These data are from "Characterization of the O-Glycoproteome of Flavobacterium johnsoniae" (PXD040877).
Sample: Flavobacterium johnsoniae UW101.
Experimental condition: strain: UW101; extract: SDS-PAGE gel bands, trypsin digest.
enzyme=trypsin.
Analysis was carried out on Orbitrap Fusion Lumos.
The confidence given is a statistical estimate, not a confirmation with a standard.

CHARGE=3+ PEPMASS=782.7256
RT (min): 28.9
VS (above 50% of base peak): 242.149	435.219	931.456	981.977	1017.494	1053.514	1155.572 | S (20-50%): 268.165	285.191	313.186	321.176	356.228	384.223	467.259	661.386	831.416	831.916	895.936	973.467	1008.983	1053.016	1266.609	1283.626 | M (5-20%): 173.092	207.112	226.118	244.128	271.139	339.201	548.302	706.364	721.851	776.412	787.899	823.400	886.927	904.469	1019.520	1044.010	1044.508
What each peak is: 321.176 y3 | 435.219 y4 | 548.302 y5 | 661.386 y6 | 776.412 y7 | 904.469 y8 | 1155.572 y10 | 1283.626 y11 | 706.364 y12^2+ | 787.899 y13^2+ | 831.416 y14^2+ | 895.936 y15^2+ | 931.456 y16^2+ | 981.977 y17^2+ | 1017.494 y18^2+ | 1053.016 y19^2+ | 242.149 b3 | 313.186 b4 | 384.223 b5 | 721.851 b14^2+ | 1266.609 y11-NH3 | 886.927 y15-H2O^2+ | 973.467 y17-NH3^2+ | 1008.983 y18-NH3^2+ | 1044.010 y19-H2O^2+ | 1044.508 y19-NH3^2+ | 467.259 b6-H2O | 285.191 a4 | 356.228 a5 | 173.092 internal-AT | 226.118 internal-AAT-H2O | 244.128 internal-AAT | 831.916 y14^2+ M+1 | 1053.514 y19^2+ M+1
ID: AGLAATAESYKQHNQDLINSSK (prob. 0.99)
Mods: none
Calculated mass: 2345.1612 Da
Precursor mass error: -2.6 ppm
Explained intensity: 92%
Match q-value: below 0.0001
From protein: OmpA/MotB domain protein (Fjoh_2921, A5FFS2)
Taxon: Flavobacterium johnsoniae
Observed mass: 2345.155 Da
Stretches of unproven order: A1-L3, H13-N14, S20-K22